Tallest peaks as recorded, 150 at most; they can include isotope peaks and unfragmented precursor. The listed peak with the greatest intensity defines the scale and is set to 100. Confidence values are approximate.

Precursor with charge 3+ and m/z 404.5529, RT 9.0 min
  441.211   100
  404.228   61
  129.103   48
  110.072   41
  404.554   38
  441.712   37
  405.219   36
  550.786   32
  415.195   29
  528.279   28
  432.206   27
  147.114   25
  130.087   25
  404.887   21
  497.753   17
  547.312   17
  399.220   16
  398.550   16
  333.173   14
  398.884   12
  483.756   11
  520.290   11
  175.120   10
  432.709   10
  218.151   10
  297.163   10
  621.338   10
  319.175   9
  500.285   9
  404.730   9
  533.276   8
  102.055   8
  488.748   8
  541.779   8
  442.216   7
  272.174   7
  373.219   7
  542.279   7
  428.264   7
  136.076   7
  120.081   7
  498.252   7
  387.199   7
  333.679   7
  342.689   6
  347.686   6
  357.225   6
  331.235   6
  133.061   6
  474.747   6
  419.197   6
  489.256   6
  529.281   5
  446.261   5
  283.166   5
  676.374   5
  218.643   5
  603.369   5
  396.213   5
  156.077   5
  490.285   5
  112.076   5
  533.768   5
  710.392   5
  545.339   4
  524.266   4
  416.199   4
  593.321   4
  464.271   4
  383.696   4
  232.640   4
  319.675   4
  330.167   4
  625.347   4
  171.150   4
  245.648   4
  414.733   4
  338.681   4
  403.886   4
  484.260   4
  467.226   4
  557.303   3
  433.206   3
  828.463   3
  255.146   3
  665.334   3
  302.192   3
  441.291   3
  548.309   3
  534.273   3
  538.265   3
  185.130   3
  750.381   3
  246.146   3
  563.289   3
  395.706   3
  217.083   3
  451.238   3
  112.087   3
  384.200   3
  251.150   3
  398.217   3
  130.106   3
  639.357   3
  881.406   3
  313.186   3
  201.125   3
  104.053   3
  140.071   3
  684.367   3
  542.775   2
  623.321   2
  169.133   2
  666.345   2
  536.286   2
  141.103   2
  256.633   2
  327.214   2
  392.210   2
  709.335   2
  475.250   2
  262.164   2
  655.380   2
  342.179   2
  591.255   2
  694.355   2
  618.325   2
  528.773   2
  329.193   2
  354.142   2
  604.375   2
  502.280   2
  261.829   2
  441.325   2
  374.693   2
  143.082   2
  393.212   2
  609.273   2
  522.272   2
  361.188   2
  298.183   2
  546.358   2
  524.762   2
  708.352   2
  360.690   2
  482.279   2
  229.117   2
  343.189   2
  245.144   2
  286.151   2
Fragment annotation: 441.21 (b7++), 129.10 (y1-H2O), 110.07 (Imm-H), 404.55 (p+++), 441.71 (b7++ 13C), 415.20 (b3), 528.28 (b4), 432.21 (b7-H2O++), 147.11 (y1), 130.09 (y1-NH3), 404.89 (p+++ 13C), 497.75 (b8++), 547.31 (y5), 399.22 (p-H2O+++ 13C2), 398.55 (p-H2O+++), 333.17 (b5++), 398.88 (p-H2O+++ 13C), 432.71 (b7-H2O++ 13C), 218.15 (y2), 500.29 (a4), 533.28 (b9++), 102.06 (Imm-E), 488.75 (b8-H2O++), 442.22 (b7++ 13C2), 498.25 (b8++ 13C), 387.20 (a3), 333.68 (y6-H2O++), 342.69 (y6++), 331.24 (y3), 529.28 (b4 13C), 446.26 (y4), 524.27 (b9-H2O++), 416.20 (b3 13C), 383.70 (b6++), 330.17 (internal-TDL), 467.23 (internal-IHTD), 665.33 (b5), 185.13 (internal-LA), 217.08 (internal-TD), 112.09 (Imm-R-NH3), 384.20 (b6++ 13C), 251.15 (internal-IH), 130.11 (y1-H2O 13C), 881.41 (b7), 201.13 (y2-NH3), 684.37 (y6), 354.14 (internal-HTD), 374.69 (b6-H2O++), 524.76 (b9-NH3++), 229.12 (internal-DL), 343.19 (y6++ 13C), 286.15 (b2)
Putative peptide: REEIHTDLAK - 99%
Mods: none
Calculated mass: 1210.6306 Da
Precursor mass error: +5.2 ppm
Share of listed intensity explained: 57%
Cleavages seen: 8 of 9
Protein match: Tryptophan synthase alpha chain (trpA, A0A1M6HGU6)
Position in protein: 188-197
Observed mass: 1210.637 Da

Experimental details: Organism: Desulfofundulus sp. TPOSR. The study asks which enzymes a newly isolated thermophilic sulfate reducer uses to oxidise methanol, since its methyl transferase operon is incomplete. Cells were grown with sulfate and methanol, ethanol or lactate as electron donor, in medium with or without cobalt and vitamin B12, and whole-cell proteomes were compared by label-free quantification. The sample: strain: TPOSR (DSM 110707); genome: GCF_011393055.1; material: cells; time: mid-exponential phase. The protease used was trypsin. Recorded with HCD fragmentation (instrument: Orbitrap Exploris 480).